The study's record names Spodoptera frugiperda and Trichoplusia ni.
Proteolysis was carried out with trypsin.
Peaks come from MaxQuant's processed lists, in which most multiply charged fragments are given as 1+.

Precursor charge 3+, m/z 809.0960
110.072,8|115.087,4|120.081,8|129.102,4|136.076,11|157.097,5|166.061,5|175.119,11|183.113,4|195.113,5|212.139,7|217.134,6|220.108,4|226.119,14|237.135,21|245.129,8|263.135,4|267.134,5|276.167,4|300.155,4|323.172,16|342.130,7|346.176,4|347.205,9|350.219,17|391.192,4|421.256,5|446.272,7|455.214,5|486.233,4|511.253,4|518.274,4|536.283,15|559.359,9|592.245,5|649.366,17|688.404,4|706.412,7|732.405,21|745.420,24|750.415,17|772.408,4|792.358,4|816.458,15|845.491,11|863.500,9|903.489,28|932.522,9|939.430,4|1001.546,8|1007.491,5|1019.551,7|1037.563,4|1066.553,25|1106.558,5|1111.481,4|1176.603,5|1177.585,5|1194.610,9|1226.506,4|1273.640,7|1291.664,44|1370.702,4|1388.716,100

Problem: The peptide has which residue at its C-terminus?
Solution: It is arginine (R).

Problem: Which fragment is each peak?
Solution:
y1: 175.119
y2: 276.167
y3: 347.205
y4: 446.272
y5: 559.359
y6: 688.404
y7: 745.420
y8: 816.458
y9: 903.489
y10: 1066.553
y11: 1194.610
y12: 1291.664
y13: 1388.716
b2: 237.135
b3: 350.219
b4: 421.256
b5: 536.283
b6: 649.366
b7: 750.415
b8: 863.500
b10: 1037.563
y11-H2O: 1176.603
y11-NH3: 1177.585
y13-H2O: 1370.702
b5-H2O: 518.274
b7-H2O: 732.405
b8-H2O: 845.491
b9-H2O: 932.522
b10-H2O: 1019.551
int PP: 195.113
int PQ: 226.119
int IAD: 300.155
int PPQ: 323.172
int PPQY: 486.233
imm. H: 110.072
imm. Y: 136.076

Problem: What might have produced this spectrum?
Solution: {"VHIADITLSSPPQYSAGELVATR": "99%"}

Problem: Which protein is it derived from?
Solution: transketolase (LOC118277790, A0A9R0EQN3, Spodoptera frugiperda), residues 296 to 318 (not unique: other genes encoding it, 1).

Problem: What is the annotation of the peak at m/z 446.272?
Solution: The m/z 446.272 peak is y4, meaning the last 4 residues (VATR), charge 1+.

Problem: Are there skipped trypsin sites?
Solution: The peptide contains none.

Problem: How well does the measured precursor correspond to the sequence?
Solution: The computed m/z is 809.0956; the error is therefore +0.5 ppm.